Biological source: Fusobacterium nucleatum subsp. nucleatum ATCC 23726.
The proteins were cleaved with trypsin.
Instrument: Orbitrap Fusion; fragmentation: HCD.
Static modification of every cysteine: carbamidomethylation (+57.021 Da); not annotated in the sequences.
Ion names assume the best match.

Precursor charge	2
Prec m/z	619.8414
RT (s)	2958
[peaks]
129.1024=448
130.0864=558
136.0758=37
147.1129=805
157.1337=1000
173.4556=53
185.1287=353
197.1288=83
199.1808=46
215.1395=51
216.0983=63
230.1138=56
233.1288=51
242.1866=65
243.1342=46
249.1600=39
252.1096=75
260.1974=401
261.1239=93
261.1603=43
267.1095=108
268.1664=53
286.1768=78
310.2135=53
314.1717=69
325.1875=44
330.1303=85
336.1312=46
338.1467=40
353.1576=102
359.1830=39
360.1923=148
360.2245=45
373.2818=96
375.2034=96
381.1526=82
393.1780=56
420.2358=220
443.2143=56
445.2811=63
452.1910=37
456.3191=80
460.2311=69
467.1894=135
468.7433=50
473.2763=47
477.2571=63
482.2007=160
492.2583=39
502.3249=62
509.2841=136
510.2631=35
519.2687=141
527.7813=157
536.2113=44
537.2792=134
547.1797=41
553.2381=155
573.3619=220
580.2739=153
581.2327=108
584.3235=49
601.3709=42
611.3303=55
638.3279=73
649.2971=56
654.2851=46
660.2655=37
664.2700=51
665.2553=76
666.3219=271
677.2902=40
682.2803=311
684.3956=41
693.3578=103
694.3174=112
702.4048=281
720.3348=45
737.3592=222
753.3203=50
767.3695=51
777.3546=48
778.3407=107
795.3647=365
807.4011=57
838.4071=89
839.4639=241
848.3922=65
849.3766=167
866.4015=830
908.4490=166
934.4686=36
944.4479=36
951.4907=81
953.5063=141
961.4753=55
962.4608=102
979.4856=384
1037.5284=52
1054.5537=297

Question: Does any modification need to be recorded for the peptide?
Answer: Nope.

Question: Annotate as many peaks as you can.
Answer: 129.1024 = y1-H2O | 130.0864 = y1-NH3 | 147.1129 = y1 | 157.1337 = a2 | 185.1287 = b2 | 197.1288 = int IT-H2O | 215.1395 = int IT | 216.0983 = int TN | 242.1866 = y2-H2O | 243.1342 = int EL | 252.1096 = int NH | 260.1974 = y2 | 267.1095 = int HE | 268.1664 = b3-H2O | 286.1768 = b3 | 314.1717 = int AEL | 330.1303 = int EAE | 338.1467 = int HEA | 353.1576 = int TNH | 373.2818 = y3 | 381.1526 = int NHE | 420.2358 = y7++ | 443.2143 = int EAEL | 452.1910 = int NHEA | 467.1894 = int HEAE | 468.7433 = y8-NH3++ | 477.2571 = y8++ | 482.2007 = int TNHE | 502.3249 = y4 | 509.2841 = a5 | 519.2687 = b5-H2O | 527.7813 = y9++ | 537.2792 = b5 | 573.3619 = y5 | 584.3235 = y10++ | 611.3303 = precursor-NH3++ | 638.3279 = a6 | 649.2971 = b6-NH3 | 666.3219 = b6 | 684.3956 = y6-H2O | 702.4048 = y6 | 720.3348 = b7-NH3 | 737.3592 = b7 | 838.4071 = a8 | 839.4639 = y7 | 848.3922 = b8-H2O | 849.3766 = b8-NH3 | 866.4015 = b8 | 951.4907 = a9 | 953.5063 = y8 | 961.4753 = b9-H2O | 962.4608 = b9-NH3 | 979.4856 = b9 | 1037.5284 = y9-NH3 | 1054.5537 = y9

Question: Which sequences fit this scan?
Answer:
  AITNHEAELIK	99%

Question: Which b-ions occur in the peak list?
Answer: b2, b3, b5, b6, b7, b8 and b9.

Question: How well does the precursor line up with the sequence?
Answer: The expected m/z is 619.8406, making the error +1.3 ppm.

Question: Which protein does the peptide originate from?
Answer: Glutamate dehydrogenase (gluD, D5RE87), residues 303 to 313.

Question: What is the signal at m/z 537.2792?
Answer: For m/z 537.2792, the assignment is b5: the first 5 residues (AITNH), charge 1+.